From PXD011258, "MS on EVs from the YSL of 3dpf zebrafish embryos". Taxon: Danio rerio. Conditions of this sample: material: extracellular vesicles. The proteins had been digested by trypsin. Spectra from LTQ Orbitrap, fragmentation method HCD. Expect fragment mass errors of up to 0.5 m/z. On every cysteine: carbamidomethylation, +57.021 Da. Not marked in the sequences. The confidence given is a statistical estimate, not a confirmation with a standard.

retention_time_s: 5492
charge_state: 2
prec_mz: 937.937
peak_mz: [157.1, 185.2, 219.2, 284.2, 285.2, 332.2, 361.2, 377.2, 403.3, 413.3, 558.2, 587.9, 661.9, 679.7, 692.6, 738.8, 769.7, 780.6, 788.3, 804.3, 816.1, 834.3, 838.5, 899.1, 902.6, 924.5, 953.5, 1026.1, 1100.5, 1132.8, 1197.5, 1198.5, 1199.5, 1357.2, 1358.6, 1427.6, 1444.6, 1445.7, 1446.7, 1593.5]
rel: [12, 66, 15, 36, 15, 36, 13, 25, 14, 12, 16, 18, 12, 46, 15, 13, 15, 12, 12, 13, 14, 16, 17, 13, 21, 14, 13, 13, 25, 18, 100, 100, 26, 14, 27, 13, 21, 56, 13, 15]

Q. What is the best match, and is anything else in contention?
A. IAVFSCPFDCTVTETK 0.99

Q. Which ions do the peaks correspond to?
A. a2 157.1, b2 185.2, b3 284.2, y3 377.2, a4 403.3, b4-H2O 413.3, y11²⁺ 679.7, y7 838.5, y8 953.5, y9 1100.5, y10 or b10 1197.5, y12-NH3 1427.6, y12 1444.6

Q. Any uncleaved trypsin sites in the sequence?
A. No site was missed.

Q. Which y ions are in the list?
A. y3, y7, y8, y9, y11 and y12.

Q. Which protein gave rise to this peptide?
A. T-complex protein 1 subunit theta isoform X1 (cct8, A0ACD6B7F7), residues 239 to 254.

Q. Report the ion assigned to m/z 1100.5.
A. Ion y9 is the peak at m/z 1100.5: the last 9 residues (FDCTVTETK), charge 1+.